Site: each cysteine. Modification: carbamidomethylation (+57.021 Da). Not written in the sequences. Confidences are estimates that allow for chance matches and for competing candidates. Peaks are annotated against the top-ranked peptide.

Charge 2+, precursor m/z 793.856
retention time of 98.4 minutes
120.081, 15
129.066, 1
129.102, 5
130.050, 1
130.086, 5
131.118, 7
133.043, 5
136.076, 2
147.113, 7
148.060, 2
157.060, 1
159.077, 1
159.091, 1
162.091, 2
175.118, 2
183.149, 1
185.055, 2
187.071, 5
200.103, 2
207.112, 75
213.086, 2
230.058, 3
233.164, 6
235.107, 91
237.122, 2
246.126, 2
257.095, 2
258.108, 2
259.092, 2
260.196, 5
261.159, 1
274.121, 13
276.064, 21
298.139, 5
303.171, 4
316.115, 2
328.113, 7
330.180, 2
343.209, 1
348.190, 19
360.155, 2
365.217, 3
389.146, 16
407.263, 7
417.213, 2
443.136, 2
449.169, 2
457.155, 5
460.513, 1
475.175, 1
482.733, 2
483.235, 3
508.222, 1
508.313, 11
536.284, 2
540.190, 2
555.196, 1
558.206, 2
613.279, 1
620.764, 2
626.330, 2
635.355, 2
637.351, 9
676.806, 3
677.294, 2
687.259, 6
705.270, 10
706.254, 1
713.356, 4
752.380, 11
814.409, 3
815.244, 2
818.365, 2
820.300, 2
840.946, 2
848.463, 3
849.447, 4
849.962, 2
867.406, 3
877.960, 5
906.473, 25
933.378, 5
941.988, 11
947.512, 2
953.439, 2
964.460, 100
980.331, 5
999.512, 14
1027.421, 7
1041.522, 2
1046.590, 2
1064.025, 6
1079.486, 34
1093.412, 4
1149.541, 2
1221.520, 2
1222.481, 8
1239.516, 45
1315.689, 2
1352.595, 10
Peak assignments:
- y1, 147.113
- y2, 260.196
- y3, 407.263
- y4, 508.313
- y5, 637.351
- y6, 752.380
- y7, 867.406
- y8, 964.460
- y8++, 482.733
- y9, 1079.486
- y10, 1239.516
- y11, 1352.595
- y11++, 676.806
- b2, 235.107
- b3, 348.190
- b4, 508.222
- y1-H2O, 129.102
- y1-NH3, 130.086
- y10-NH3, 1222.481
- b3-H2O, 330.180
- a2, 207.112
- int(DP), 213.086
- int(FI-CO), 233.164
- int(IC-CO), 246.126
- int(FI), 261.159
- int(IC), 274.121
- int(CD), 276.064
- int(DPD), 328.113
- int(ICD), 389.146
- int(PDDE), 457.155
- int(PDDET), 558.206
- int(PDDETF), 705.270
- imm(F), 120.081
- imm(C(cam)), 133.043
- y8++ 13C, 483.235
Leading candidate: SFICDPDDETFIK [0.99]
Chemical formula: C70H103N15O25S; Theoretical neutral mass: 1585.6970 Da; Protein: Myc proto-oncogene protein (MYC, P01106); Protein's organism: Homo sapiens; Measured neutral mass: 1585.697 Da; Residues the ladder does not order: S1-F2

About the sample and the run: Source organism: Homo sapiens. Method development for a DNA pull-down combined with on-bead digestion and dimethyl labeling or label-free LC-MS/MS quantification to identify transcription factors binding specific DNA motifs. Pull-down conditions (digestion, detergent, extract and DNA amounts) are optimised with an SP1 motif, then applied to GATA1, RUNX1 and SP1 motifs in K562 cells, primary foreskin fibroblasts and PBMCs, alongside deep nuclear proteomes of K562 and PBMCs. Sample conditions: strain: K562; treatment: none (nuclear proteome); extract: nuclear extract, FASP digest; method: label-free, SAX fractionation; fraction: SAX pH 3. For these spectra the fragmentation method was HCD.